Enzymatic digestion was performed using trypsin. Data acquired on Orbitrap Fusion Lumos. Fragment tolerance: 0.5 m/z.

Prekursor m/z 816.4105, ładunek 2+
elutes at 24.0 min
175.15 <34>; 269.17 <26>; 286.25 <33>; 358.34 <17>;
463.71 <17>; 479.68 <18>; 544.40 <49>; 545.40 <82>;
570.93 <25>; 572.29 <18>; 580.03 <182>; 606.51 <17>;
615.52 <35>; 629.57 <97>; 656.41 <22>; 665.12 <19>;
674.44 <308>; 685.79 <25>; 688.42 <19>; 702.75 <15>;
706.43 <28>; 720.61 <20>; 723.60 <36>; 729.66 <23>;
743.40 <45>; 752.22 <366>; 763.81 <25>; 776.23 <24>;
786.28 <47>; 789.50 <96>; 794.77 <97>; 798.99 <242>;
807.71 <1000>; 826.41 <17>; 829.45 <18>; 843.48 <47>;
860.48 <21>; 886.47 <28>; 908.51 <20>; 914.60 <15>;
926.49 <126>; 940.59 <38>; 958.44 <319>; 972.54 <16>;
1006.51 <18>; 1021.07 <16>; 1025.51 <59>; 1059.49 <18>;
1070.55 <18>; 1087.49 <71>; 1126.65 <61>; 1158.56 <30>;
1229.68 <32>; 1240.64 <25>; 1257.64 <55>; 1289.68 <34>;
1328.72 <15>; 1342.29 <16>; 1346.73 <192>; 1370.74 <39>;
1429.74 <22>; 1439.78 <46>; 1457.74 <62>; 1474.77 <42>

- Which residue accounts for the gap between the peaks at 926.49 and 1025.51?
  The gap is 99.02, which matches valine (V), residue mass 99.07.

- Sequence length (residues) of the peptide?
  Length: 14 residues.

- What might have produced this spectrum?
  ERGYTVHDEAVISR
Est. probability: 99%

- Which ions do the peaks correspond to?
  175.15 -> y1, 545.40 -> y5, 674.44 -> y6, 789.50 -> y7, 926.49 -> y8, 1025.51 -> y9, 1126.65 -> y10, 1289.68 -> y11, 1346.73 -> y12, 752.22 -> y13^2+, 286.25 -> b2, 706.43 -> b6, 843.48 -> b7, 958.44 -> b8, 1087.49 -> b9, 544.40 -> b9^2+, 1158.56 -> b10, 580.03 -> b10^2+, 1257.64 -> b11, 629.57 -> b11^2+, 1370.74 -> b12, 1457.74 -> b13, 656.41 -> y6-H2O, 908.51 -> y8-H2O, 1328.72 -> y12-H2O, 269.17 -> b2-NH3, 688.42 -> b6-H2O, 826.41 -> b7-NH3, 940.59 -> b8-H2O, 1070.55 -> b9-NH3, 1240.64 -> b11-NH3, 1439.78 -> b13-H2O, 1229.68 -> a11, 1429.74 -> a13, 807.71 -> precursor-H2O^2+

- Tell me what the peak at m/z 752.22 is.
  m/z 752.22 represents y13^2+, namely the last 13 residues (RGYTVHDEAVISR), charge 2+.

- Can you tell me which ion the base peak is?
  m/z 807.71 is assigned as precursor-H2O^2+, that is, the whole peptide after loss of water.